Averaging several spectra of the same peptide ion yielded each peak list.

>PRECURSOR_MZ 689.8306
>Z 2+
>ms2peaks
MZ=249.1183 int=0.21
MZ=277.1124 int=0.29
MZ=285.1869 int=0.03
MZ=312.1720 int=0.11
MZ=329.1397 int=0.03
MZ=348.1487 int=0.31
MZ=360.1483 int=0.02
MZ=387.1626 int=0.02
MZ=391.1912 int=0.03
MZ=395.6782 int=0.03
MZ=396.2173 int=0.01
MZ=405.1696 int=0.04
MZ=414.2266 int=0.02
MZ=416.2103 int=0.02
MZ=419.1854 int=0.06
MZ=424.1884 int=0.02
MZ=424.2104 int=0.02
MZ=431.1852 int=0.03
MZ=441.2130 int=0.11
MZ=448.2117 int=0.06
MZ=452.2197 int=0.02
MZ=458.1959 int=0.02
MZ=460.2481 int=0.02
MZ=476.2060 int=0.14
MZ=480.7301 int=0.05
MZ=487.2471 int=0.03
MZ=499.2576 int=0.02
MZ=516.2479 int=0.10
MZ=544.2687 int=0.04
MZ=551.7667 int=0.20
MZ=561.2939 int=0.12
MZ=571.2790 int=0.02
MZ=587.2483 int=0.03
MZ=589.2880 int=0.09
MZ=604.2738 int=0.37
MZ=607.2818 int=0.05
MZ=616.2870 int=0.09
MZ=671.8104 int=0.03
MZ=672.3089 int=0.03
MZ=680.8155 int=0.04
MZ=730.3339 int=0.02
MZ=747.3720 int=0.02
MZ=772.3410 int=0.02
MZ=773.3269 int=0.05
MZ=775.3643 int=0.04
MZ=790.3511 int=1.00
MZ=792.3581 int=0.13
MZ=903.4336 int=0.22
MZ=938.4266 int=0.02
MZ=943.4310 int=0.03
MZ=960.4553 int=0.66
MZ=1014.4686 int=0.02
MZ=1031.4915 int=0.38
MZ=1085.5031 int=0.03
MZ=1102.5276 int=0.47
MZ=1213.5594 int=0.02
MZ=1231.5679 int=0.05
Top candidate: FEAAGIWYEHR
Chance of being right: 99%
Also possible: none close
Modified residues: none | Share of listed intensity explained: 92% | Bond coverage: 9 of 10
Identified fragments: y(2) +HR = 312.17, y(3) +E = 441.21, y(4) +Y = 604.27, y(5) +W = 790.35, y(5)^2 = 395.68, y(6) +I = 903.43, y(6)^2 = 452.22, y(7) +G = 960.46, y(7)^2 = 480.73, y(8) +A = 1031.49, y(8)^2 = 516.25, y(9) +A = 1102.53, y(9)^2 = 551.77, y(10) +E = 1231.57, y(10)^2 = 616.29, b(2) +FE = 277.11, b(3) +A = 348.15, b(4) +A = 419.19, b(5) +G = 476.21, b(6) +I = 589.29, b(7) +W = 775.36, b(8) +Y = 938.43, y(3)-17 = 424.19, y(4)-17 = 587.25, y(5)-18 = 772.34, y(5)-17 = 773.33, y(5)-17^2 = 387.16, y(7)-17 = 943.43, y(8)-17 = 1014.47, y(9)-17 = 1085.50, y(10)-18 = 1213.56, y(10)-18^2 = 607.28, b(5)-18 = 458.20, b(6)-18 = 571.28, a(2) = 249.12, a(4) = 391.19, a(5) = 448.21, a(6) = 561.29, a(7) = 747.37, precursor-18^2 = 680.82, int EAAG = 329.14

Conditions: Biological source: Zea mays. Ions fragmented via CID.